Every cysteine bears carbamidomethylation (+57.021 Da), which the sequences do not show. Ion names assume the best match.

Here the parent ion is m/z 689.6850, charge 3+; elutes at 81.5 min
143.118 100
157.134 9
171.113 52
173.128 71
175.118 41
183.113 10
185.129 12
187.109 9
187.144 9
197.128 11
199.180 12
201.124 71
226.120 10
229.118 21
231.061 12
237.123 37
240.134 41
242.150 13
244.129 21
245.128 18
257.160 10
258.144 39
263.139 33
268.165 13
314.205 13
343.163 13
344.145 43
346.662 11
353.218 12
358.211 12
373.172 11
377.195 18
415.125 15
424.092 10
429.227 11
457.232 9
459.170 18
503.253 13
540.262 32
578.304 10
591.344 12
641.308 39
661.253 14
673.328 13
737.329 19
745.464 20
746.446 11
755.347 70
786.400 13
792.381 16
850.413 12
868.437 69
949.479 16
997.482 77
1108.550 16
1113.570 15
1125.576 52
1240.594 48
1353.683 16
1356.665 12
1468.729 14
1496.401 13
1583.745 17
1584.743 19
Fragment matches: a2 143.12, b2 171.11, internal SL-CO 173.13, y1 175.12, internal SL-H2O 183.11, internal VS 187.11, internal SL 201.12, internal LD 229.12, internal DD 231.06, b3-H2O 240.13, internal DK 244.13, b3 258.14, internal SLL 314.21, internal LDD 344.15, b4-H2O 353.22, internal DKE 373.17, y3 377.20, internal LLDD 457.23, internal DDLD 459.17, y4 540.26, y5 641.31, y6-H2O 737.33, y6 755.35, y13++ 792.38, y7-H2O 850.41, y7 868.44, y8 997.48, y9-NH3 1108.55, y9 1125.58, y10 1240.59, y11 1353.68, y12 1468.73, y13 1583.75, y13 isotope 1584.74
Best candidate: AVSLLDDLDKELNTYAMR
Match probability: 99%
Explained intensity: 73%; Backbone bonds with an ion: 14 of 17; Taxon: Madurella mycetomatis; Measured neutral mass: 2066.033 Da; Specificity: one end was not made by the enzyme; Residues the ladder does not order: A1-V2, A16-M17

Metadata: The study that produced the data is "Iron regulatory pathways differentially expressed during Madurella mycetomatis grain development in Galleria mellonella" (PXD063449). The material is from Madurella mycetomatis. The enzyme used for digestion was trypsin. Fragmentation by HCD; spectra measured on Q Exactive.